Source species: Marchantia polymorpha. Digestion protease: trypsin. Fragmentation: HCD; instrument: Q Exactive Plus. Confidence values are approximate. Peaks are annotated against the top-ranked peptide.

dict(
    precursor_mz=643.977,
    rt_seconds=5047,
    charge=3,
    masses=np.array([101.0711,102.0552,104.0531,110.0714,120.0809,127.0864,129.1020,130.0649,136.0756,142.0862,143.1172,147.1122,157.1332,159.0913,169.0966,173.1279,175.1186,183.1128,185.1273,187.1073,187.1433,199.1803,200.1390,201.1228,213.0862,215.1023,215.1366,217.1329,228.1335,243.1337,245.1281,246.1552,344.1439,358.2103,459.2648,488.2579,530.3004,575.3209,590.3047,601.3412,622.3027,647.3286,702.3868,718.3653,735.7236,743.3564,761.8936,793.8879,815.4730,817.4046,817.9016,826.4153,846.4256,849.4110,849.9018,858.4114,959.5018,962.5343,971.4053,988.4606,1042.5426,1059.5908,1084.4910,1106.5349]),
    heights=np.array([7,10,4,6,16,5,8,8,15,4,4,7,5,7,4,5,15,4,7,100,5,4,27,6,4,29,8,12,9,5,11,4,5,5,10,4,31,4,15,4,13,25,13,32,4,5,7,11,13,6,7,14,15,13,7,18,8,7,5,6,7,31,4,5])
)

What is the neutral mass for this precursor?
1928.909 Da, i.e. (m/z − 1.00728) × 3.

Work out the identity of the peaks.
175.1186	y(1)
246.1552	y(2)
459.2648	y(4)
590.3047	y(5)
647.3286	y(6)
718.3653	y(7)
846.4256	y(8)
959.5018	y(9)
1106.5349	y(10)
622.3027	y(11)^2
743.3564	y(13)^2
793.8879	y(14)^2
858.4114	y(15)^2
215.1023	b(2)
344.1439	b(3)
971.4053	b(8)
1084.4910	b(9)
1042.5426	y(10)-CH4SO
761.8936	y(14)-CH4SO^2
826.4153	y(15)-CH4SO^2
849.4110	y(15)-H2O^2
849.9018	y(15)-NH3^2
187.1073	a(2)
187.1433	int TL-CO
215.1366	int TL
243.1337	int LE
101.0711	imm Q
102.0552	imm E
104.0531	imm M
110.0714	imm H

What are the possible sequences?
DVETLEHM[Oxidation]LQAGMNVAR (99%)
Probable second peptide in the scan: NLPFLTLQGAGR [z=2] - b(2) 228.1335, y(5) 488.2579, y(6) 601.3412, y(7) 702.3868, y(8) 815.4730, y(9) 962.5343, y(10) 1059.5908